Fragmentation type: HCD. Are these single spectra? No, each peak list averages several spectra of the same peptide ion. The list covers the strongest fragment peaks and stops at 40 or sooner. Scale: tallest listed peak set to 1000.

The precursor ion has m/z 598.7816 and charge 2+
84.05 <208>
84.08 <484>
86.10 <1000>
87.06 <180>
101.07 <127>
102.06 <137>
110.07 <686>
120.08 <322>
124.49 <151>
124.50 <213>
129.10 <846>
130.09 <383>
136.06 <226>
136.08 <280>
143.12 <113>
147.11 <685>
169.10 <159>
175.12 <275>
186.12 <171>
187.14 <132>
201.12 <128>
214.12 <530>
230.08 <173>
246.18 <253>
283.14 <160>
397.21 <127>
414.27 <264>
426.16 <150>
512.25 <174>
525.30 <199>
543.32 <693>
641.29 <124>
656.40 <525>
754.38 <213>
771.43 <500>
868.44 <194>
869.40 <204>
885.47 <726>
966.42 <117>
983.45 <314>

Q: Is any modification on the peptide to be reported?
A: Yes. To report: phosphorylation on S8.

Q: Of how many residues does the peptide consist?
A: Length: 11 residues.

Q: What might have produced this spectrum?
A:
* GGVNDLES[Phospho]VVK	very strong

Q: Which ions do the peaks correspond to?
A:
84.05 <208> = imm(E-H2O)
84.08 <484> = imm(K-NH3)
86.10 <1000> = imm(L/I)
87.06 <180> = a2
101.07 <127> = ?
102.06 <137> = imm(E)
110.07 <686> = ?
120.08 <322> = ?
124.49 <151> = ?
124.50 <213> = ?
129.10 <846> = y1-H2O
130.09 <383> = y1-NH3
136.06 <226> = ?
136.08 <280> = ?
143.12 <113> = ?
147.11 <685> = y1
169.10 <159> = ?
175.12 <275> = ?
186.12 <171> = a3
187.14 <132> = ?
201.12 <128> = ?
214.12 <530> = b3
230.08 <173> = internal-ND
246.18 <253> = y2
283.14 <160> = ?
397.21 <127> = ?
414.27 <264> = y4-H3PO4
426.16 <150> = b5-NH3
512.25 <174> = y4
525.30 <199> = ?
543.32 <693> = y5-H3PO4
641.29 <124> = y5
656.40 <525> = y6-H3PO4
754.38 <213> = y6
771.43 <500> = y7-H3PO4
868.44 <194> = ?
869.40 <204> = y7
885.47 <726> = y8-H3PO4
966.42 <117> = y8-NH3
983.45 <314> = y8

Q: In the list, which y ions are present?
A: y1, y2, y4, y5, y6, y7 and y8.

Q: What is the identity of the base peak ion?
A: m/z 86.10: imm(L/I), the immonium ion of leucine or isoleucine.

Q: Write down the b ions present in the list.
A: b3.